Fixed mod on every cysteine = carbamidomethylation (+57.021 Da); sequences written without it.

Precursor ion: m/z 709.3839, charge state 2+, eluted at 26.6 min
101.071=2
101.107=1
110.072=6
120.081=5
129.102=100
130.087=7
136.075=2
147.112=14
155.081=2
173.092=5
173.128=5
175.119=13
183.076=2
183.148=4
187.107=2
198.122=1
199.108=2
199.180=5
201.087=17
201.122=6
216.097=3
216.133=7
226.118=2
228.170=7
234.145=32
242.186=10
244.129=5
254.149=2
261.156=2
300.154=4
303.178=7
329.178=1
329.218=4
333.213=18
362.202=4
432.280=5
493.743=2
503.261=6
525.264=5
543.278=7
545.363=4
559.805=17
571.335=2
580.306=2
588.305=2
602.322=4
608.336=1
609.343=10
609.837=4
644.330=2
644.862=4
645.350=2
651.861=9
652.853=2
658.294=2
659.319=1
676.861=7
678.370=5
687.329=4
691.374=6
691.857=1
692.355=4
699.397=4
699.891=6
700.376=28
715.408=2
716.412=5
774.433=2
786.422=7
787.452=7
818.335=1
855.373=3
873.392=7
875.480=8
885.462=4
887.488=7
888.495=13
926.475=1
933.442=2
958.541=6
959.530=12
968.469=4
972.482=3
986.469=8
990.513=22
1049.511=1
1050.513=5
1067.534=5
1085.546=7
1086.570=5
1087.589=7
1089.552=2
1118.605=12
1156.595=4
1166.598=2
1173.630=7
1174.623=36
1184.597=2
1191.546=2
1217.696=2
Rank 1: EAVKDTNDLVVSK
Match probability: 99%
Modified residues: none | Molecular formula: C60H104N16O23 | Monoisotopic mass: 1416.7460 Da | Error: +5.1 ppm | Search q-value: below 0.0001 | Neutral mass: 1416.753 Da
Assigned peaks:
y1	147.112
y2	234.145
y3	333.213
y4	432.280
y5	545.363
y7	774.433
y8	875.480
y9	990.513
y10	1118.605
y10 2+	559.805
y11 2+	609.343
y12 2+	644.862
b2	201.087
b3	300.154
b5	543.278
b6	644.330
b8	873.392
b9	986.469
b9 2+	493.743
b10	1085.546
b11	1184.597
y1-H2O	129.102
y1-NH3	130.087
y2-H2O	216.133
y9-H2O	972.482
b2-H2O	183.076
b5-H2O	525.264
b8-H2O	855.373
b9-H2O	968.469
b10-H2O	1067.534
b11-H2O	1166.598
a2	173.092
precursor-H2O 2+	700.376
immonium K	101.107
Further peaks fit a co-eluting peptide: LKSQATALVAEQR, 2+, precursor 707.90. Ions: y1 175.119, b2 242.186, y2 303.178, b3 329.218, y4 503.261, y5 602.322, y6 715.408, y8 887.488

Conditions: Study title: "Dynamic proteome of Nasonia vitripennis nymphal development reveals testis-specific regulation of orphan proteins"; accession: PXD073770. The sample material stems from Nasonia vitripennis. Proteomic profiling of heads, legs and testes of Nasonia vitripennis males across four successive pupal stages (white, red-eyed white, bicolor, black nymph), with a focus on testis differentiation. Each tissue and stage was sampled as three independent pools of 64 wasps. Enzyme: trypsin. Tandem mass spectra were obtained on Q Exactive HF.